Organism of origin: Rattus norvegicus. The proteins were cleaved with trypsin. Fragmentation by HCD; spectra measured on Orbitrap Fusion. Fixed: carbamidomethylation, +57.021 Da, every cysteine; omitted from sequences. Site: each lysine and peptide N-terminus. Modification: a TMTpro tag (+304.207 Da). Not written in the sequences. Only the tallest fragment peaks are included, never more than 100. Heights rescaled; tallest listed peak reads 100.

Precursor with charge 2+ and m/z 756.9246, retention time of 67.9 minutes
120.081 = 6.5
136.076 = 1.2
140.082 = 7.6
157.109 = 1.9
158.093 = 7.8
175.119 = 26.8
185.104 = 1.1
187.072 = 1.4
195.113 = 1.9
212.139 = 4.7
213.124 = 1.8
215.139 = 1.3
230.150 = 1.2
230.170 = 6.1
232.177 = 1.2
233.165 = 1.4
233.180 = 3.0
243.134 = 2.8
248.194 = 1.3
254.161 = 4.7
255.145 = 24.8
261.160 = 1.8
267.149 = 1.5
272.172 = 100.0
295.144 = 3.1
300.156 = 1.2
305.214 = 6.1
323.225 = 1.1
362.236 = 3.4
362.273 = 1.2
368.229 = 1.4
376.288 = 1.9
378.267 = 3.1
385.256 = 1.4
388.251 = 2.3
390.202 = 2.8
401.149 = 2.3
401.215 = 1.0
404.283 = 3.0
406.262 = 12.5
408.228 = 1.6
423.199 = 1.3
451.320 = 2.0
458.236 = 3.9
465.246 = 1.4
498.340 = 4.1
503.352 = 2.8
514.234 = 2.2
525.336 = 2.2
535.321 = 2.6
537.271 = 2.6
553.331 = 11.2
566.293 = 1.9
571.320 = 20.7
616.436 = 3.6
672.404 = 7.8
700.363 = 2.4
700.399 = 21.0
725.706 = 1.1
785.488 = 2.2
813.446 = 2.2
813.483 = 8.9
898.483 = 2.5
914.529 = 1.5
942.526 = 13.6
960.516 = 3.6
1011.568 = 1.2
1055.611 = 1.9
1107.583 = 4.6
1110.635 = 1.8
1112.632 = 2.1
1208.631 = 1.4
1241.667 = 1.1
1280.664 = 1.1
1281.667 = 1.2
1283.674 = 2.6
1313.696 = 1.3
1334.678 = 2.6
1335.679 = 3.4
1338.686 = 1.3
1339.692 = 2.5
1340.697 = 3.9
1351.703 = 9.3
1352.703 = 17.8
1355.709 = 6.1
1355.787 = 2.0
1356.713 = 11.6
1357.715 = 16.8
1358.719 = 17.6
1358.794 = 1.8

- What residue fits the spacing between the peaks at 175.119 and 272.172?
  A residue mass of 97.053, that of proline (P), matches the observed gap of 97.053.

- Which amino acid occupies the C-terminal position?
  Arginine, i.e. R.

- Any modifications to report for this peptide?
  No, none.

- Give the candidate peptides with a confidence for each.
  TFFIEIGEPR
Reliability: 99%

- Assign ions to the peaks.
  120.08 = immonium F, 157.11 = y1-18, 158.09 = y1-17, 175.12 = y1, 187.07 = int GE, 215.14 = int IE-28, 233.17 = int FI-28, 243.13 = int IE, 254.16 = y2-18, 255.15 = y2-17, 261.16 = int FI, 267.15 = int FF-28, 272.17 = y2, 295.14 = int FF, 300.16 = int EIG, 305.21 = cleaved tag, 378.27 = a1, 390.20 = int FIE, 401.22 = y3, 406.26 = b1, 408.23 = int FFI, 458.24 = y4, 525.34 = a2, 535.32 = b2-18, 537.27 = int FFIE, 553.33 = b2, 571.32 = y5, 672.40 = a3, 700.36 = y6, 700.40 = b3, 785.49 = a4, 813.45 = y7, 813.48 = b4, 914.53 = a5, 942.53 = b5, 960.52 = y8, 1055.61 = b6, 1107.58 = y9, 1112.63 = b7, 1241.67 = b8